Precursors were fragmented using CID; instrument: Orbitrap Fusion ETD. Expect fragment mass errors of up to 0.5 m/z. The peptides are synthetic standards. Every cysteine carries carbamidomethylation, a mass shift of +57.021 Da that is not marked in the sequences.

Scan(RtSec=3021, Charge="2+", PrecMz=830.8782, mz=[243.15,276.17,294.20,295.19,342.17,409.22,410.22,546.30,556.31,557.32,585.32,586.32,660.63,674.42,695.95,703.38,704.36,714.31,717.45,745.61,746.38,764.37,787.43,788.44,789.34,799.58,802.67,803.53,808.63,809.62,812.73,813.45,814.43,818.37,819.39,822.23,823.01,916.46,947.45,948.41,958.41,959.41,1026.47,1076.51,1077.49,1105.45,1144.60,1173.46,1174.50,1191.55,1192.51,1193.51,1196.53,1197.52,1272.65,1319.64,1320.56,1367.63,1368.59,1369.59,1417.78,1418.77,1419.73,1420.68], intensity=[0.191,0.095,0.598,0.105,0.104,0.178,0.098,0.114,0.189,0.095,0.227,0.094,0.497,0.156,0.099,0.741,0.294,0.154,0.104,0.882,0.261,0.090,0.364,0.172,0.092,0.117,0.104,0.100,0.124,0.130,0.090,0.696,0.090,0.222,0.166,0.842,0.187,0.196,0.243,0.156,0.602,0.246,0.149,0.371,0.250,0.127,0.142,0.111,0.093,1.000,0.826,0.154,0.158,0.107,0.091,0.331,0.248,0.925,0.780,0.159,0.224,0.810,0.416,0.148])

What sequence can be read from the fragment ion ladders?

The uncharged mass of the precursor at m/z 830.8782 (2+) is 1659.742 Da.

Take water plus a proton (19.018) as the start and read the y series from the C-terminus:
y2 294.20: +275.18 = a gap that may be C(+57.02) + D, or F + K/Q, or K/Q + M(+15.99) (this step gives no order)
y3 409.22: +115.02 = D
y4 556.31: +147.09 = F
y5 703.38: +147.07 = F
y6 818.37: +114.99 = D
y7 947.45: +129.08 = E
y8 1076.51: +129.06 = E
y9 1191.55: +115.04 = D
y10 1319.64: +128.09 = K/Q
Last y ion to MH+: 341.11 = a stretch of undetermined residues

The b-ion series, read from the N-terminus, with a start of 1.007 (one proton):
b(n) 342.17: +341.16 = a stretch of undetermined residues
b(n) 585.32: +243.15 = a gap that may be D + K/Q, or E + N, or G + W, or R + S (this step gives no order)
b(n) 714.31: +128.99 = E
b(n) 958.41: +244.10 = a gap that may be D + E, or F + P, or L/I + M, or M(+15.99) + P (this step gives no order)
b(n) 1105.45: +147.04 = F
b(n) 1367.63: +262.18 = a gap that may be D + F, or D + M(+15.99), or M + M, or V + Y (this step gives no order)
Taking water and the last b ion from MH+ leaves 275.11 = a gap that may be C(+57.02) + D, or F + K/Q, or K/Q + M(+15.99) (this step gives no order)

Together the steps give <341.16>(K/Q)DEEDFFD<275.18>, with each open stretch written as its mass.

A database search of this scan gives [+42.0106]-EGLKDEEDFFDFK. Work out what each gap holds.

341.16 = [+42.0106]-EGL (calculated 341.159)
275.18 = FK (calculated 275.163)
Total: 1659.730 Da calculated, 1659.742 Da from the precursor.

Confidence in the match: 0.90
Labelled peaks: 276.17 y(2)-H2O+, 294.20 y(2)+, 342.17 b(3)+, 409.22 y(3)+, 556.31 y(4)+, 585.32 b(5)+, 586.32 b(5)+ 13C, 660.63 y(10)++, 703.38 y(5)+, 704.36 y(5)+ 13C, 714.31 b(6)+, 745.61 y(12)++, 818.37 y(6)+, 822.23 prec-H2O++, 947.45 y(7)+, 948.41 y(7)+ 13C, 958.41 b(8)+, 959.41 b(8)+ 13C, 1076.51 y(8)+, 1077.49 y(8)+ 13C, 1105.45 b(9)+, 1173.46 y(9)-H2O+, 1191.55 y(9)+, 1192.51 y(9)+ 13C, 1319.64 y(10)+, 1320.56 y(10)+ 13C, 1367.63 b(11)+, 1368.59 b(11)+ 13C